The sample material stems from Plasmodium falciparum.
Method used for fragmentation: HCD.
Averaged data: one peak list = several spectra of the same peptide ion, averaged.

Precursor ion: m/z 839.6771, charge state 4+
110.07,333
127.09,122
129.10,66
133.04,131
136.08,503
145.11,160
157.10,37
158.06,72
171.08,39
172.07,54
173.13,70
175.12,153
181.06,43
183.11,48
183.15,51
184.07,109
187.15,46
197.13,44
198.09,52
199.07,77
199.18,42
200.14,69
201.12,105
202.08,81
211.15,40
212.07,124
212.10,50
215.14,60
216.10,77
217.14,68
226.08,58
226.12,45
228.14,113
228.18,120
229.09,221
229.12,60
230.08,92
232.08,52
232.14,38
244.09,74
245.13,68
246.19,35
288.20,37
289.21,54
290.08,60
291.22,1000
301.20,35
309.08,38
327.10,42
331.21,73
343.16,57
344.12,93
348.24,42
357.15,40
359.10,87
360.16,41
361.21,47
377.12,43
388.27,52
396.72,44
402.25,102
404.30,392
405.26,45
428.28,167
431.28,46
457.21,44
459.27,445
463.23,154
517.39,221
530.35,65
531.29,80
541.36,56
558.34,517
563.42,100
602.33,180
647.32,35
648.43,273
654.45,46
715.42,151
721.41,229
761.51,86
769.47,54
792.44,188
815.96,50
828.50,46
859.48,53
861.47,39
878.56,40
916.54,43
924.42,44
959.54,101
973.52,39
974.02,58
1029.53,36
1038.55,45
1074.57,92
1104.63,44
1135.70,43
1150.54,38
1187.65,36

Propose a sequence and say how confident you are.
(+144.10)-SVQVYAC(+57.02)ESLENNSGNK(+144.10)IDMLLAENLR
How sure: 99%

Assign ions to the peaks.
  175.12 y_1
  288.20 y_2
  402.25 y_3
  531.29 y_4
  602.33 y_5
  715.42 y_6
  828.50 y_7
  959.54 y_8
  1074.57 y_9
  1187.65 y_10
  815.96 y_13++
  859.48 y_14++
  973.52 y_16++
  232.14 b_1
  331.21 b_2
  459.27 b_3
  558.34 b_4
  721.41 b_5
  792.44 b_6
  1029.53 y_17-NH3++
  1150.54 b_9-H2O
  431.28 a_3
  530.35 a_4
  359.10 int(C(+57.02)ES-H2O)
  360.16 int(IDM)
  377.12 int(C(+57.02)ES)
  133.04 Imm-C(cam)
  136.08 Imm-Y
  145.11 whole tag
  974.02 y_16++ isotope

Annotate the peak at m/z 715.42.
m/z 715.42 is assigned as y_6, that is, the last 6 residues (LAENLR), charge 1+.